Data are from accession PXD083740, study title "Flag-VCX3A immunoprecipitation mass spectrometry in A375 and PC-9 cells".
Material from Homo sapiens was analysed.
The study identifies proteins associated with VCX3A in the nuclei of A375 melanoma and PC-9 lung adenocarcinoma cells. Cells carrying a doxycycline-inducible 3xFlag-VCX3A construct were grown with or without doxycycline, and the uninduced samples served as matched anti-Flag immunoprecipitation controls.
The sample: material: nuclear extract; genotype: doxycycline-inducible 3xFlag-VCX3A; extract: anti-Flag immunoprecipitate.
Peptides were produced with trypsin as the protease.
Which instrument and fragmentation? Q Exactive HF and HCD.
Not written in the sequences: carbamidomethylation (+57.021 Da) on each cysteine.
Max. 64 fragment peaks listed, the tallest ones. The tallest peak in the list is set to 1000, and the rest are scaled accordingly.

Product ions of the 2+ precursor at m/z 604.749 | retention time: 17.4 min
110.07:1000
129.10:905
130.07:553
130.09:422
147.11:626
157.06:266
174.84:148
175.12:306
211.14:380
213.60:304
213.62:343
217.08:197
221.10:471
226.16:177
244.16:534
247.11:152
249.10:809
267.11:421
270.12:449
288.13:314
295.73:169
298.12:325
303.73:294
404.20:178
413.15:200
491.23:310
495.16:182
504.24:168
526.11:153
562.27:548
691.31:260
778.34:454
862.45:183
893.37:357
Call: EWDSEASCPK
Estimated confidence: 99%
Other possibilities: none close
Mods: only the fixed ones
Chemical formula: C50H73N13O20S
Monoisotopic mass: 1207.4816 Da
Intensity explained: 45%
Backbone bonds with an ion: 8 of 9
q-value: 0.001
Organism: Homo sapiens
Observed mass: 1207.483 Da
Order not fixed by the main ion series: E1-W2
Peak labels: 129.10 y1-H2O, 130.09 y1-NH3, 147.11 y1, 226.16 y2-H2O, 244.16 y2, 288.13 a2, 298.12 b2-H2O, 404.20 y3, 413.15 b3-H2O, 491.23 y4, 562.27 y5, 691.31 y6, 778.34 y7, 893.37 y8